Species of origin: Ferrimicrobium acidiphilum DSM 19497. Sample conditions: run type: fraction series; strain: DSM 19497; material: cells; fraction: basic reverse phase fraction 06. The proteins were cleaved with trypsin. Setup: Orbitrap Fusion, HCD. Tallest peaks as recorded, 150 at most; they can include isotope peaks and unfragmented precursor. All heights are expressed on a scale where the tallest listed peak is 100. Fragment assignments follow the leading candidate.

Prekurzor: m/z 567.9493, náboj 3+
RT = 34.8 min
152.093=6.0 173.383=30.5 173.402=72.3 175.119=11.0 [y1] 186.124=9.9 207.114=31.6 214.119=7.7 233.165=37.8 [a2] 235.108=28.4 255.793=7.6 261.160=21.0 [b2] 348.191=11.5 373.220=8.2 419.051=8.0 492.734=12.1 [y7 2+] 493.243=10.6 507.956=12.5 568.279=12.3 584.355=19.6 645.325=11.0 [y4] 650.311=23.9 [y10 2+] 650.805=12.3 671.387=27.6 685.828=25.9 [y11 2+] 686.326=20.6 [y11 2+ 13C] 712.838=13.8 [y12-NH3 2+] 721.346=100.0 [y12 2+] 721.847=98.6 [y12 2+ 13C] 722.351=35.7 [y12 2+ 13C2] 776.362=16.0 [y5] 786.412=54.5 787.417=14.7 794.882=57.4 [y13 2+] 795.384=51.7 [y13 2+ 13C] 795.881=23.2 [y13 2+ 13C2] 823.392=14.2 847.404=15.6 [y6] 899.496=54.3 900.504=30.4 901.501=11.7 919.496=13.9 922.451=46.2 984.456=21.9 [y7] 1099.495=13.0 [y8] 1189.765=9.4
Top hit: IFAASLDHAMWFHR, very strong, 99%
Modified residues: none
Calculated monoisotopic mass: 1700.8246 Da
Matched intensity: 52%
Residues whose order the peaks leave open: S5-L6, W11-H13
Looks chimeric with: AYLDSPQAIR [z=2] - b2 at 235.108, b3 at 348.191, y5 at 584.355, y6 at 671.387, y7 at 786.412, y8 at 899.496